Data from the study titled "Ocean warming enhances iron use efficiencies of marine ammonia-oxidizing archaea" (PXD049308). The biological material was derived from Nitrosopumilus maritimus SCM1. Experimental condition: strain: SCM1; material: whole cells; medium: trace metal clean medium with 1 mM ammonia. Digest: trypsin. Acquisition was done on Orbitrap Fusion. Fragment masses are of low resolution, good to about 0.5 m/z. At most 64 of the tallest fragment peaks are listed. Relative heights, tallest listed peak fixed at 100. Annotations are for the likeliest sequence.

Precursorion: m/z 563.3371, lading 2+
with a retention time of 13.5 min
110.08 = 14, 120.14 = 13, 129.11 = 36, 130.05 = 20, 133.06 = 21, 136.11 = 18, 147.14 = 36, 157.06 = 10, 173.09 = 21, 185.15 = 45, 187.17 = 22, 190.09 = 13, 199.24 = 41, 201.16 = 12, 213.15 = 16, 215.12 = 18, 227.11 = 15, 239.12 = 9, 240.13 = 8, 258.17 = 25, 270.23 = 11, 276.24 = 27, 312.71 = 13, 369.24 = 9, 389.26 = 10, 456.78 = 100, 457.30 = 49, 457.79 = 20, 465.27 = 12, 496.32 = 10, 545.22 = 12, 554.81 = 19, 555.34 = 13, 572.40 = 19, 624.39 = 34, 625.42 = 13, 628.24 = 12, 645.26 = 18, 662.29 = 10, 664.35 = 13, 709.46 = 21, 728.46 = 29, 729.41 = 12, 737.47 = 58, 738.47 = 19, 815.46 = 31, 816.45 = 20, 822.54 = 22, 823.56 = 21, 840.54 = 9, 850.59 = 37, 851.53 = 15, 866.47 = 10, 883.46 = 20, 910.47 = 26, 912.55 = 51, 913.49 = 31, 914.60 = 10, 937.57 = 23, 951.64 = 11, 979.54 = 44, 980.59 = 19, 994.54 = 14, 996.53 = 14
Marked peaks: a1 (129.11), y1 (147.14), y2-H2O (258.17), b2 (270.23), y2 (276.24), y3 (389.26), b4 (496.32), b5 (624.39), b5 13C (625.42), a6 (709.46), b6 (737.47), b6 13C (738.47), a7 (822.54), b7 (850.59), b7 13C (851.53), a8 or y8-H2O (951.64), b8 (979.54), b8 13C (980.59)
Hits:
  RIPEQIIEK, probability 0.99
Chemical formula: C50H88N14O15
Mass error: +3.8 ppm
Matched intensity: 32%
Backbone bonds with an ion: 6 of 8
Source protein: Multifunctional fusion protein (rpo1C, A9A460)
Organism: Nitrosopumilus maritimus